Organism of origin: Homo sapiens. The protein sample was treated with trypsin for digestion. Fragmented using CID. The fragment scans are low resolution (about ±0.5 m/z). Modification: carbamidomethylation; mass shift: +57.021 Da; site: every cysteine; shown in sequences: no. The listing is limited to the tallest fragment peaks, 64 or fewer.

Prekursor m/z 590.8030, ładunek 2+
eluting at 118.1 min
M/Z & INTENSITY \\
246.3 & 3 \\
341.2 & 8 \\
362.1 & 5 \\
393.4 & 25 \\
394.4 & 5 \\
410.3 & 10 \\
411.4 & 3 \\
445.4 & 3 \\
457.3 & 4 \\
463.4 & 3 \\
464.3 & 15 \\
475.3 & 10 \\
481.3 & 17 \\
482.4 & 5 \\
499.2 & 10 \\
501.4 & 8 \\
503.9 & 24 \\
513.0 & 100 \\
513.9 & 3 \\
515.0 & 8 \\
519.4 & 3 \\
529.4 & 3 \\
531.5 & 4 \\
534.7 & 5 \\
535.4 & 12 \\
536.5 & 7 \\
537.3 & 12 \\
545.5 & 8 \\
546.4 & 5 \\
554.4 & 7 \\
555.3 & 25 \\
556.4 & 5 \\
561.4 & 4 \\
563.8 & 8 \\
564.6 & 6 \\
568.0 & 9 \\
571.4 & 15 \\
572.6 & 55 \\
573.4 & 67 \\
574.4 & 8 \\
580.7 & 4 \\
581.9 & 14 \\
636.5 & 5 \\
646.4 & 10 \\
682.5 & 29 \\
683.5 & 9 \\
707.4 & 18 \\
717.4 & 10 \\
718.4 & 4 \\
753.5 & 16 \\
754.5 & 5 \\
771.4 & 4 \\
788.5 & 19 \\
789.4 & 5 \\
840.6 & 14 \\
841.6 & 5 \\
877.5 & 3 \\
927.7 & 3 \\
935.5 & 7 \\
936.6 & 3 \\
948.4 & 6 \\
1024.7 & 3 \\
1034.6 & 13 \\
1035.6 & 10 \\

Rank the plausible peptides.
- [Formyl]-QPSSAFAAFVK, probability 90%

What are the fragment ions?
y2+ (246.3) | y3+ (393.4) | y4+ (464.3) | y5+ (535.4) | y6+ (682.5) | y7+ (753.5) | y8+ (840.6) | y9+ (927.7) | y10+ (1024.7) | y10++ (513.0) | b3+ (341.2) | b5+ (499.2) | b6+ (646.4) | b7+ (717.4) | b8+ (788.5) | b9+ (935.5) | b10+ (1034.6) | b4-H2O+ (410.3) | b5-H2O+ (481.3) | b8-NH3+ (771.4) | parent-H2O++ (581.9) | y3+ isotope (394.4) | b4-H2O+ isotope (411.4) | y6+ isotope (683.5) | b7+ isotope (718.4) | y7+ isotope (754.5) | b8+ isotope (789.4) | y8+ isotope (841.6) | b9+ isotope (936.6) | b10+ isotope (1035.6)

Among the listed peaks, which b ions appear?
b3, b5, b6, b7, b8, b9 and b10.

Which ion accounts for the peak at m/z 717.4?
The ion b7+ gives the peak at m/z 717.4; it corresponds to the first 7 residues (QPSSAFA), charge 1+.